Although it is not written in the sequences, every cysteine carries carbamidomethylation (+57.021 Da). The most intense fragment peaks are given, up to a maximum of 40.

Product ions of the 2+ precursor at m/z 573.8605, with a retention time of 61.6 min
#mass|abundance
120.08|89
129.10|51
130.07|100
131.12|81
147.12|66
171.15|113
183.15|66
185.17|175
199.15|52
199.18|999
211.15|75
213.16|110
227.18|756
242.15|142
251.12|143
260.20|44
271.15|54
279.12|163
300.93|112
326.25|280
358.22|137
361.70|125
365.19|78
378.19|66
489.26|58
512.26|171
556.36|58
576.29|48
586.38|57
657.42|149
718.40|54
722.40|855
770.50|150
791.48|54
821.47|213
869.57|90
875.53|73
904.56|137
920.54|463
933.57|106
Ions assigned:
120.08	imm(F)
129.10	y1-H2O
147.12	y1
171.15	int VV-CO
183.15	int PI-CO
185.17	int IV-CO
199.15	int VV
199.18	a2
211.15	int PI
213.16	int IV
227.18	b2
251.12	int FM-CO
279.12	int FM
326.25	b3
358.22	int PIF
361.70	y6 2+
365.19	y3
489.26	int PIFM
512.26	y4
576.29	int PIFMS
722.40	y6
821.47	y7
920.54	y8
Interpretation: LIVVPIFMSK (prob. 99%)
PTMs: none
Calculated monoisotopic mass: 1145.6882 Da
Error: +15.9 ppm
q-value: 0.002
From protein: Bacterial membrane protein YfhO (CKN69_00060, A0A7Z8D0X4)
Species: Carnobacterium divergens
Peptide ends: one end was not made by the enzyme

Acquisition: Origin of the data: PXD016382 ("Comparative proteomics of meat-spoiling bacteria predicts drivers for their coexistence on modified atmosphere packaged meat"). Conditions of this sample: material: bacterial cells; medium: meat simulation medium; time: exponential growth phase. Cleavage enzyme: trypsin. Instrument = Q Exactive HF-X; fragmentation = HCD.